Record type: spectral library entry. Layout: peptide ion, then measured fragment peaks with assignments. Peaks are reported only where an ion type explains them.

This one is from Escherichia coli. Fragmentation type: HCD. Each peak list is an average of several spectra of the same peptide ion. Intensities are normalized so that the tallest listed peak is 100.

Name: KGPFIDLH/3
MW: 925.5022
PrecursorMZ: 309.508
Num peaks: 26
70.066 17 immonium P
84.081 34 immonium K-NH3
86.097 100 immonium L/I
88.040 2 immonium D
101.108 1 a1
110.072 26 immonium H
120.081 40 immonium F
127.087 2 int(GP-CO)
155.081 9 int(GP)
156.077 63 y1
168.113 3 b2-H2O
169.097 2 b2-NH3
186.124 3 b2
217.133 2 int(PF-CO)
245.128 4 int(PF)
251.150 3 y2-H2O
266.151 2 b3-NH3
269.161 10 y2
283.176 3 b3
302.149 4 int(GPF)
366.177 2 y3-H2O
384.188 15 y3
402.251 2 a4
413.220 2 b4-NH3
430.245 10 b4
497.272 3 y4
Reliability: 99%

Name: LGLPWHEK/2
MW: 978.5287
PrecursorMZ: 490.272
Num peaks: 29
70.066 15 immonium P
84.045 4 immonium E-H2O
84.081 5 immonium K-NH3
86.097 100 immonium L/I
102.055 3 immonium E
110.072 14 immonium H
129.102 5 y1-H2O
130.086 3 y1-NH3
143.118 4 a2
147.113 5 y1
159.092 1 immonium W
171.113 10 b2
183.149 4 int(LP-CO)
211.144 2 int(LP)
258.145 2 y2-H2O
267.108 5 int(HE)
276.155 2 y2
284.139 1 int(PW)
284.196 2 b3
324.145 2 int(WH)
348.676 9 y5^2+
395.203 1 y3-H2O
413.214 13 y3
421.198 5 int(PWH)
550.241 4 int(PWHE)
599.293 4 y4
678.335 1 y5-H2O
696.346 20 y5
866.451 3 y7
Reliability: 99%

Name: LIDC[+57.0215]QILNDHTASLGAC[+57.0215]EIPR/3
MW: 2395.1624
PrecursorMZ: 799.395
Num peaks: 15
175.119 40 y1
199.180 100 a2
227.176 23 b2
255.145 12 y2-NH3
272.171 30 y2
385.255 16 y3
404.123 28 int(DC[+57.0215]Q)
802.386 43 y7
875.425 15 y16-NH3^2+
883.949 13 y16^2+
1002.499 33 y9
1073.538 39 y10
1174.591 29 y11
1311.650 18 y12
1653.808 13 y15
Reliability: 99%